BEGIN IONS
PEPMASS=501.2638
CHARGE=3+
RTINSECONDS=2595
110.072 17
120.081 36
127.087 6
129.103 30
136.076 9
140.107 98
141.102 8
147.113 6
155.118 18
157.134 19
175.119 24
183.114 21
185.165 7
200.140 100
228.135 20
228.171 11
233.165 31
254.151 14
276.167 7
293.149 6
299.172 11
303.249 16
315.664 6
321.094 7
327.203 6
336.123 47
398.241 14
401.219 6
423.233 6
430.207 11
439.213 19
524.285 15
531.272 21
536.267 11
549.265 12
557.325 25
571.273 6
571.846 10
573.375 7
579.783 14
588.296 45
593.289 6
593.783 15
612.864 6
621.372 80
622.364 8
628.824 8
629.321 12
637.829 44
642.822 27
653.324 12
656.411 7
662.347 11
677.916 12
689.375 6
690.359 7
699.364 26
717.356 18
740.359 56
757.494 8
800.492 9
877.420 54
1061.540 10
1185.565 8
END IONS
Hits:
1. NLVNK[Propionyl]HSETFTR (prob. 0.90)
PTMs: propionylation on K5 | Elemental formula: C65H104N20O21 | Monoisotopic mass: 1500.7685 Da | Precursor mass error: +0.7 ppm | Cleavages seen: 10 of 11 | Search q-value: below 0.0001 | Protein's organism: Homo sapiens | Observed mass: 1500.770 Da
Fragment matches: 110.072 imm(H), 120.081 imm(F), 175.119 y1, 200.140 a2, 228.135 b2, 276.167 y2, 299.172 int. NK[Propionyl], 327.203 b3, 398.241 int. VNK[Propionyl], 423.233 y3, 430.207 y7-H2O++, 439.213 y7++, 524.285 y4, 531.272 y8++, 579.783 y9-NH3++, 588.296 y9++, 628.824 y10-H2O++, 629.321 y10-NH3++, 637.829 y10++, 653.324 y5, 740.359 y6, 877.420 y7, 1061.540 y8

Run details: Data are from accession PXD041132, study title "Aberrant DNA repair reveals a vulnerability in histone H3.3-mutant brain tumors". Sample origin: Homo sapiens. Recorded for this sample: strain: U2OS; material: cells (histone gel bands from total extract). Enzyme: trypsin. Mass spectrometer: Q Exactive HF. Fragmentation method: HCD.